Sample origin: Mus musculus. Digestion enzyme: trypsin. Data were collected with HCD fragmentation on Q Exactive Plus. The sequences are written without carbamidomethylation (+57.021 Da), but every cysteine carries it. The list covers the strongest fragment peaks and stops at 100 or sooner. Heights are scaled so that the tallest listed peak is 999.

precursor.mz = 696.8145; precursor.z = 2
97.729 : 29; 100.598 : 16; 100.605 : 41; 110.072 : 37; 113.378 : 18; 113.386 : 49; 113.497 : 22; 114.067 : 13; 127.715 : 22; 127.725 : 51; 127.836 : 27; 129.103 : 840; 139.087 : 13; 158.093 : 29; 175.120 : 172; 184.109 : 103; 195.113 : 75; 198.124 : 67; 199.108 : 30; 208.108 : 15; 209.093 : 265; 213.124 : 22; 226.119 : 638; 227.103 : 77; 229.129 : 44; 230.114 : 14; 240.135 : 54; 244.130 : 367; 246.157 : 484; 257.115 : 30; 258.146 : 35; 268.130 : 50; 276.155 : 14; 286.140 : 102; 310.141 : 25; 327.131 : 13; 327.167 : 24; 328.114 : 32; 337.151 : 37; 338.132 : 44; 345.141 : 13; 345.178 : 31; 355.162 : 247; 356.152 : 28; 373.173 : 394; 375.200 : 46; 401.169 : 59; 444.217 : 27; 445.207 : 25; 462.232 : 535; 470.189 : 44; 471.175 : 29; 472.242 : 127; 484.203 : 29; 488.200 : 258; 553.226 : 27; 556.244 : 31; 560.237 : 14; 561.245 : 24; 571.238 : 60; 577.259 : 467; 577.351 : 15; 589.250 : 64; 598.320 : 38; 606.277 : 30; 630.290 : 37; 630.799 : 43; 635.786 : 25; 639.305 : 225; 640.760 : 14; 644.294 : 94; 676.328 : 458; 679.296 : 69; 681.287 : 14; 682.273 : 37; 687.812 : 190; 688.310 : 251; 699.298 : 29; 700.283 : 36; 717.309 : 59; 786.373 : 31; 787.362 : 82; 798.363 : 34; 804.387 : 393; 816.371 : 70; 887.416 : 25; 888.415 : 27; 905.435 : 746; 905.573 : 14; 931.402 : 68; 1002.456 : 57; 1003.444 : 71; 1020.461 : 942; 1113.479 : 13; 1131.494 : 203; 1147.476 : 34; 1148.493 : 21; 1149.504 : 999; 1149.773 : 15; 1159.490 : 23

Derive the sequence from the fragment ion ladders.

The precursor ion at m/z 696.8145 carries charge 2+, so its neutral mass is 1391.614 Da.

y ladder, read from the C-terminal end, beginning with water plus a proton (19.018):
y1 175.120: +156.102 = R
y2 246.157: +71.037 = A
y3 375.200: +129.043 = E
y4 462.232: +87.032 = S
y5 577.259: +115.027 = D
y6 676.328: +99.069 = V
y7 804.387: +128.059 = Q
y8 905.435: +101.048 = T
y9 1020.461: +115.026 = D
y10 1149.504: +129.043 = E
Interval from the last y ion to the full peptide (MH+): 243.12 = maybe D + K, or G + W, or R + S; order not shown

b fragments, read from the N-terminus, starting with one proton (1.007):
b2 244.130: +243.123 = maybe D + K, or R + S; order not shown
b3 373.173: +129.043 = E
b4 488.200: +115.027 = D
b5 589.250: +101.050 = T
b6 717.309: +128.059 = Q
b7 816.371: +99.062 = V
b8 931.402: +115.031 = D
b10 1147.476: +216.074 = maybe D + T, or E + S; order not shown
Gap between the last b ion and the whole peptide (MH+, less water): 227.14 = maybe A + R, or L/I + N, or Q + V; order not shown

Sequence with mass gaps: (243.123 Da)EDTQVDSEAR.

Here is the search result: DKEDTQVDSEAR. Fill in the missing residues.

- DK: calculated 243.122, observed 243.123
Whole peptide: calculated 1391.616 Da, measured 1391.614.

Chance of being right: 0.99
Labelled peaks:
158.093	y1-17
175.120	y1
226.119	b2-18
227.103	b2-17
229.129	y2-17
230.114	TQ internal
240.135	KE-18 internal
244.130	b2
246.157	y2
258.146	KE internal
327.131	DTQ-18 internal
345.141	DTQ internal
345.178	a3
355.162	b3-18
373.173	b3
375.200	y3
444.217	y4-18
445.207	y4-17
462.232	y4
470.189	b4-18
471.175	b4-17
488.200	b4
560.237	y5-17
571.238	b5-18
577.259	y5
589.250	b5
639.305	y11^2
676.328	y6
687.812	precursor-18^2
688.310	precursor-17^2
699.298	b6-18
700.283	b6-17
717.309	b6
786.373	y7-18
787.362	y7-17
798.363	b7-18
804.387	y7
816.371	b7
887.416	y8-18
888.415	y8-17
905.435	y8
931.402	b8
1002.456	y9-18
1003.444	y9-17
1020.461	y9
1131.494	y10-18
1147.476	b10
1149.504	y10